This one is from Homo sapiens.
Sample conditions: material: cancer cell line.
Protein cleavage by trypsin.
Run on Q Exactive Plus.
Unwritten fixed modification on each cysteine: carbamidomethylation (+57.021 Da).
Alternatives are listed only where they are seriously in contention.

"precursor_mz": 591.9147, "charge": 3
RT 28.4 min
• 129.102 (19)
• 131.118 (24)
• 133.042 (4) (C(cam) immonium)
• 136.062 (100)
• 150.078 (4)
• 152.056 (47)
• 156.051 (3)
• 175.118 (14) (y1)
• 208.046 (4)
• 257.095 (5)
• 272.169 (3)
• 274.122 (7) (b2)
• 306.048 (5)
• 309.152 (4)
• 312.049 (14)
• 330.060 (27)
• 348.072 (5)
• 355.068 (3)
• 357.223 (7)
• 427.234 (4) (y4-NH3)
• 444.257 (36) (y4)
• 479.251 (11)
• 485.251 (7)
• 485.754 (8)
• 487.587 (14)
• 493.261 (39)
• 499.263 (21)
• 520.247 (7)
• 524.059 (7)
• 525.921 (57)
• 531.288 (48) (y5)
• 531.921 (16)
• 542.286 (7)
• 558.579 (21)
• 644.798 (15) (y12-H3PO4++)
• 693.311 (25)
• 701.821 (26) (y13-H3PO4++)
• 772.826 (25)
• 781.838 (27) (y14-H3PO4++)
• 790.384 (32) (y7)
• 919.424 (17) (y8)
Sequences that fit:
  LCNGS(ph)DKECVSPTAR, almost certain, 99%
Mods: phosphorylation on S5
Bonds covered: 6 of 14
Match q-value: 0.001
Species: Homo sapiens
Measured neutral mass: 1772.722 Da
Residues whose order the peaks leave open: L1-C2, N3-K7, C9-V10, P12-A14